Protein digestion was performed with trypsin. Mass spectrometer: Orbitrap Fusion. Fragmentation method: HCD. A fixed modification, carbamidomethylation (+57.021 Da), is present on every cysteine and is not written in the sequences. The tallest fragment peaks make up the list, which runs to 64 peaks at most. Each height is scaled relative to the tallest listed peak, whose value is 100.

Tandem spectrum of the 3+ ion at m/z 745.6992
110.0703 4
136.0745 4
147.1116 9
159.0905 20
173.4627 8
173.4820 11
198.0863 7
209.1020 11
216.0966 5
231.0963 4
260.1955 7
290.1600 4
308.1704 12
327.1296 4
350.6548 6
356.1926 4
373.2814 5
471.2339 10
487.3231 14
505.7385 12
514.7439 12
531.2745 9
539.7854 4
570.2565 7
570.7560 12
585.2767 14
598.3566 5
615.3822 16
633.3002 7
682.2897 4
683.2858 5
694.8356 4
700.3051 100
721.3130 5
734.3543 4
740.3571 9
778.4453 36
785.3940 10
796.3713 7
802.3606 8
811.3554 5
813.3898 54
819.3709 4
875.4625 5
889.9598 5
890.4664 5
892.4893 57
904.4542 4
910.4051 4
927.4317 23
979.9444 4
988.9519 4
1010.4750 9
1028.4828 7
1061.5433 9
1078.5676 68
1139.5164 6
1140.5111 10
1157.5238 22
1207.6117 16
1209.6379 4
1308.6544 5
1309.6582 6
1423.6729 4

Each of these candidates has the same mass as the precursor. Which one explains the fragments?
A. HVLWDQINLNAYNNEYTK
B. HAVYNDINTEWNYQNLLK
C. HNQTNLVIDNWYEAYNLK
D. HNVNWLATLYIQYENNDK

B
Matched ions (b and y): 1 for A, 22 for B, 2 for C and 2 for D.

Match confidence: near certain
Identified fragments: 700.3051 b6, 1078.5676 y8, 892.4893 y7, 813.3898 b7, 778.4453 y6, 927.4317 b8, 1157.5238 b10, 159.0905 immonium W, 615.3822 y5, 1207.6117 y9, 585.2767 b5, 487.3231 y4, 514.7439 b9++, 505.7385 b9-H2O++, 308.1704 b3, 570.7560 b10-NH3++, 209.1020 b2, 785.3940 a7, 471.2339 b4, 1061.5433 y8-NH3, 1010.4750 b9-H2O, 531.2745 y8-NH3++, 147.1116 y1, 570.2565 b10-H2O++, 1028.4828 b9, 796.3713 b7-NH3, 260.1955 y2, 198.0863 internal-NT-H2O, 1309.6582 y10 13C, 350.6548 b6++, 1139.5164 b10-H2O, 373.2814 y3, 216.0966 internal-NT, 1308.6544 y10, 598.3566 y5-NH3, 683.2858 b6-NH3, 875.4625 y7-NH3, 290.1600 b3-H2O, 136.0745 immonium Y, 231.0963 internal-TE, 110.0703 immonium H, 979.9444 b16-NH3++, 682.2897 b6-H2O, 539.7854 y8++, 910.4051 b8-NH3, 356.1926 internal-QNL